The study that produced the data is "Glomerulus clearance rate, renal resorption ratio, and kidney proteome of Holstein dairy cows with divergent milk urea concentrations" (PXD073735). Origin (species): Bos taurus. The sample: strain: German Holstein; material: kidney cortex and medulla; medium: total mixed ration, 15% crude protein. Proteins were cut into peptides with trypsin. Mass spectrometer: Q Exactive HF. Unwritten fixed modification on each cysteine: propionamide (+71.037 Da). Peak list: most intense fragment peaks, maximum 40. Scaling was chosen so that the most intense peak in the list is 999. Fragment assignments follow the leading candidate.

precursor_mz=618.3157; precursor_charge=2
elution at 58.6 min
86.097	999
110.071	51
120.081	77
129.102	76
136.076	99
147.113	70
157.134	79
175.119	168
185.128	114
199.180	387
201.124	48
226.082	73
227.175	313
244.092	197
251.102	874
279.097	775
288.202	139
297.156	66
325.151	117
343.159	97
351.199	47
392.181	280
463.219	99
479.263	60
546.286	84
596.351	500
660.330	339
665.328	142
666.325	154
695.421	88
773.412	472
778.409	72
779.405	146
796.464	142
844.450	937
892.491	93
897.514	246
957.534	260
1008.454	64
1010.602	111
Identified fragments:
mz,ion
175.119,y1
288.202,y2
546.286,y4
660.330,y5
773.412,y6
844.450,y7
957.534,y8
279.097,b2
392.181,b3
463.219,b4
251.102,a2
157.134,internal IA-CO
185.128,internal IA
86.097,immonium L/I
136.076,immonium Y
Interpretation: DYIALNEELR
Confidence in the match: confident
Could also be: none found
Modifications: none; Share of listed intensity explained: 62%; Backbone bonds with an ion: 7 of 9
Apparently also in the isolation window: ENVLIGEGAGFK, 2+, precursor 617.33. Ions: y1 147.113, b2 244.092, b3 343.159, y3 351.199, y5 479.263, y7 665.328, y8 778.409